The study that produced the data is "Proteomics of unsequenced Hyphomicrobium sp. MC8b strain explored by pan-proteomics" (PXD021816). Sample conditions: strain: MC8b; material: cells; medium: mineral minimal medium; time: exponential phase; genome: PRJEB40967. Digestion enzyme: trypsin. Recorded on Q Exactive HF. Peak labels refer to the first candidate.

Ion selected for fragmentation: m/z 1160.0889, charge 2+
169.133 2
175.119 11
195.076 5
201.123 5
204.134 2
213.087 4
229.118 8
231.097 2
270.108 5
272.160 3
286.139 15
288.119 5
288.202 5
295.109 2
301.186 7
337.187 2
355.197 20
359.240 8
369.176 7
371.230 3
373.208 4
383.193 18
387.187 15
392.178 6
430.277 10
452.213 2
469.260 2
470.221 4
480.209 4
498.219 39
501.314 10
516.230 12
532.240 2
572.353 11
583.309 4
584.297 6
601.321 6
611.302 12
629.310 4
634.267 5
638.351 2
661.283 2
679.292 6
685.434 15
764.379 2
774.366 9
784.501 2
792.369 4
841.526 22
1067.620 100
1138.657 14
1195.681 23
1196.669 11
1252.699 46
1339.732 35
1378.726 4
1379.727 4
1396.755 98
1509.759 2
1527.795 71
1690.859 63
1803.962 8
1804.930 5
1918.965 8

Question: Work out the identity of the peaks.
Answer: {"175.12": "y1", "288.20": "y2", "359.24": "y3", "430.28": "y4", "501.31": "y5", "572.35": "y6", "685.43": "y7", "784.50": "y8", "841.53": "y9", "1067.62": "y11", "1138.66": "y12", "1195.68": "y13", "1252.70": "y14", "1339.73": "y15", "1396.76": "y16", "1527.80": "y17", "1690.86": "y18", "1918.97": "y20", "231.10": "b2", "288.12": "b3", "516.23": "b5", "629.31": "b6", "1379.73": "y16-17", "213.09": "b2-18", "270.11": "b3-18", "383.19": "b4-18", "498.22": "b5-18", "611.30": "b6-18", "774.37": "b7-18", "601.32": "a6", "201.12": "int(ID-28)", "229.12": "int(ID)", "272.16": "int(TGI)", "286.14": "int(GID)", "295.11": "int(YM)", "387.19": "int(TGID)", "392.18": "int(DIY)"}

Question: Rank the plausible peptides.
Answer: ETGIDIYMGSGGAPEGVLAAAALR - firm, 99%

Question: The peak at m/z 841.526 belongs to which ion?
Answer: m/z 841.526 is assigned as y9, that is, the last 9 residues (GVLAAAALR), charge 1+.

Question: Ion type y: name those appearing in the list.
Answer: y1, y2, y3, y4, y5, y6, y7, y8, y9, y11, y12, y13, y14, y15, y16, y17, y18 and y20.